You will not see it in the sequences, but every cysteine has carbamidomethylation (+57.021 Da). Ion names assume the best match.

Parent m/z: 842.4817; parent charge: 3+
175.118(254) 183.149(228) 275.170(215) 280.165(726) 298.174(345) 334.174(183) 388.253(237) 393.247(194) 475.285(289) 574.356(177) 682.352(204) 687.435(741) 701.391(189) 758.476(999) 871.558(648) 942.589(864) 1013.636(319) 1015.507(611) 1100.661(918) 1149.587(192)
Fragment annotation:
- 275.170: y(3)
- 388.253: y(4)
- 475.285: y(5)
- 574.356: y(6)
- 687.435: y(7)
- 758.476: y(8)
- 871.558: y(9)
- 942.589: y(10)
- 1013.636: y(11)
- 1100.661: y(12)
- 682.352: b(6)
- 1015.507: b(9)
- 280.165: int(SPL-H2O)
- 298.174: int(SPL)
- 334.174: int(VFS)
Plausible peptides:
1. NPDKNIVFSPLSISAALALVSLGAK	0.99
Mods: none
Calculated monoisotopic mass: 2524.4265 Da
Precursor mass error: -1.3 ppm
Bonds covered: 12 of 24
Observed mass: 2524.423 Da

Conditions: The enzyme used for digestion was trypsin. The peptides were measured on Q Exactive Plus.